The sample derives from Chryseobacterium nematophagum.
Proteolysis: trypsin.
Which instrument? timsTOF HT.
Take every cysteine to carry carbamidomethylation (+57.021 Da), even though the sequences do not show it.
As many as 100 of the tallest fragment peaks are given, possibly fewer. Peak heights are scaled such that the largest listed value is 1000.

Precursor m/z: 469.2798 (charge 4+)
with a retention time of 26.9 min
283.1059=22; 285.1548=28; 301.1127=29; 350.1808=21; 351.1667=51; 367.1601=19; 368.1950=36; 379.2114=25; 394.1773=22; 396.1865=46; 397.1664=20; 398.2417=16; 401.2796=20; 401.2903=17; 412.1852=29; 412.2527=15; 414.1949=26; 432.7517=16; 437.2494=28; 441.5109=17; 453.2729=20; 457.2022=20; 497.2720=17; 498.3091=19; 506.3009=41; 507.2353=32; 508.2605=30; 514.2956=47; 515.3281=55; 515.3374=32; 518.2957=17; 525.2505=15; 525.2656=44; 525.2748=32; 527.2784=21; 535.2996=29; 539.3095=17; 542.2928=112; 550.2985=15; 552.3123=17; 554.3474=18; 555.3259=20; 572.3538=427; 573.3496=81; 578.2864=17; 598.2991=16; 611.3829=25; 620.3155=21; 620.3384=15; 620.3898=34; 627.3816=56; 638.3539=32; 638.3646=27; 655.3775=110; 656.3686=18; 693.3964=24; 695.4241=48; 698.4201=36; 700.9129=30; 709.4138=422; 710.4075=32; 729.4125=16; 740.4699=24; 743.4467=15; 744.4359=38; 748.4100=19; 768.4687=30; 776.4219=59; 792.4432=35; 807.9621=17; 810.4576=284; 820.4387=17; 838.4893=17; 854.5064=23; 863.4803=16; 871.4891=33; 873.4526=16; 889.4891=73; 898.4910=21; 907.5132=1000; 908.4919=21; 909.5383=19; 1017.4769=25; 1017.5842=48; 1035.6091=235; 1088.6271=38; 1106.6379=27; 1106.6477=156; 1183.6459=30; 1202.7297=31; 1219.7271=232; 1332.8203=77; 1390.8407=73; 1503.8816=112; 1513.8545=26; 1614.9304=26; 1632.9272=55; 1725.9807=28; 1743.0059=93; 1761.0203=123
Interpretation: LKENGLLAKPTHGNIIR
Assignment confidence: firm, 99%
Lower-ranked matches: none in contention
Calculated mass: 1873.0898 Da
Explained intensity: 69%
Bond coverage: 14 of 16
Protein: ornithine aminotransferase (rocD, A0A3M7TM28)
Residues: 372-388
Stretches of unproven order: I15-R17
Labelled peaks: {"907.51": "y8", "572.35": "y5", "709.41": "y6", "810.46": "y7", "1035.61": "y9", "1219.73": "y11", "1106.65": "y10", "1761.02": "y16", "542.29": "b5", "1503.88": "y14", "655.38": "b6", "1743.01": "y16-H2O", "1332.82": "y12", "627.38": "a6", "515.33": "y4", "1632.93": "y15", "695.42": "y13²⁺", "525.27": "b5-NH3", "1088.63": "y10-H2O", "792.44": "y7-H2O", "638.35": "b6-NH3", "507.24": "int. PTHGN", "768.47": "b7", "301.11": "int. ENG", "285.15": "int. NGL", "1614.93": "y15-H2O", "740.47": "a7", "283.11": "int. ENG-H2O", "620.32": "int. PTHGNI", "555.33": "y5-NH3", "498.31": "y4-NH3", "807.96": "y15-H2O²⁺", "401.29": "y3", "398.24": "int. NGLL", "743.45": "y14-H2O²⁺"}